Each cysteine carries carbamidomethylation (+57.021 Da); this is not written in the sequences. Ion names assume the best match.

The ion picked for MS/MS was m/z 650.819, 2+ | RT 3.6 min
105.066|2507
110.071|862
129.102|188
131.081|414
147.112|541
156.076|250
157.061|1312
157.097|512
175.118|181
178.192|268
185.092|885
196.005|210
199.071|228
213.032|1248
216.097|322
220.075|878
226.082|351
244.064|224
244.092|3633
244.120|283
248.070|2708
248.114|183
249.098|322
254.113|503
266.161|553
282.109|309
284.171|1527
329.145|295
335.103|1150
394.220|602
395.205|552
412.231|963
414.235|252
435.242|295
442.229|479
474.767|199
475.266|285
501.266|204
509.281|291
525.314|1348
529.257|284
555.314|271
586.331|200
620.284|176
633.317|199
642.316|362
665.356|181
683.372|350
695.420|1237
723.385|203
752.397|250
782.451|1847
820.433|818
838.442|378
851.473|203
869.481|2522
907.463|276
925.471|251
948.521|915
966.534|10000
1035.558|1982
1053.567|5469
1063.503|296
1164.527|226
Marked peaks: 966.534 y9, 1053.567 y10, 248.070 b2, 869.481 y8, 1035.558 y10-H2O, 782.451 y7, 284.171 y2, 525.314 y4, 695.420 y6, 335.103 b3, 412.231 y3, 948.521 y9-H2O, 185.092 SP internal, 220.075 a2, 110.071 imm. H, 394.220 y3-H2O, 266.161 y2-H2O, 395.205 y3-NH3, 147.112 y1, 157.097 SP-CO internal, 442.229 PSSGI internal, 435.242 y8²⁺, 329.145 PSSG internal, 555.314 PSSGII internal, 851.473 y8-H2O, 474.767 y9-H2O²⁺, 129.102 y1-H2O
Call: SCSPSSGIIQHK [very high]
Formula: C53H89N17O19S | Theoretical neutral mass: 1299.6241 Da | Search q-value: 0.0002 | Measured neutral mass: 1299.623 Da | Order not shown by the fragments: S1-C2, G7-I8

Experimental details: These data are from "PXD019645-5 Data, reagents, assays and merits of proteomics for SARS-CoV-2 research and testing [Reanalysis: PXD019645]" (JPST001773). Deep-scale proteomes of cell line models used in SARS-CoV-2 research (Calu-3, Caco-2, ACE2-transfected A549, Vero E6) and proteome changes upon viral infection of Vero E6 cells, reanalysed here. Protease used: trypsin. Spectra were acquired on Orbitrap Fusion Lumos.